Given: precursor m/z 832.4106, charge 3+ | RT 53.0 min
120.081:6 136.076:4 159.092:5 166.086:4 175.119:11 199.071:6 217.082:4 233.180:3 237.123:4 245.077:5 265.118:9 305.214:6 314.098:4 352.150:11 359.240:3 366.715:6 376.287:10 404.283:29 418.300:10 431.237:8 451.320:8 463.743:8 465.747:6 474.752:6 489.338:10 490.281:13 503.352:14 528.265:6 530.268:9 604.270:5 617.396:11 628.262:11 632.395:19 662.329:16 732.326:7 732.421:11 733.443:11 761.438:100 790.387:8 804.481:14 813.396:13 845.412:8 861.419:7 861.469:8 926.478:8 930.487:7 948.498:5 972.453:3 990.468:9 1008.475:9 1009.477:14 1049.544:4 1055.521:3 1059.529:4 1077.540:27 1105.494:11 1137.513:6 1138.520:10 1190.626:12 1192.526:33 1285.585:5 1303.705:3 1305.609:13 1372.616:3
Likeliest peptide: (tmtpro)-IAQN(deam)ESELISDEAQGDMALR
Estimated confidence: near certain, 98%
Modified residues: a TMTpro tag on the N-terminus and deamidation on N4; Matched intensity: 37%; Residues whose order the peaks leave open: G15-D16, A18-L19
Explained peaks: 175.119 is y1, 305.214 is cleaved tag, 359.240 is y3, 418.300 is b1, 489.338 is b2, 490.281 is y4, 617.396 is b3, 662.329 is y6, 732.421 is b4, 790.387 is y7, 861.419 is y8, 861.469 is b5, 930.487 is b6-H2O, 948.498 is b6, 972.453 is y9-H2O, 990.468 is y9, 1049.544 is a7, 1059.529 is b7-H2O, 1077.540 is b7, 1105.494 is y10, 1190.626 is b8, 1192.526 is y11, 1303.705 is b9, 1305.609 is y12

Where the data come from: Species: Mus musculus. Sample conditions: extract: streptavidin-enriched biotinylated proteins; fraction: fraction 2. Enzymatic digestion was performed using trypsin. Fragmented by HCD.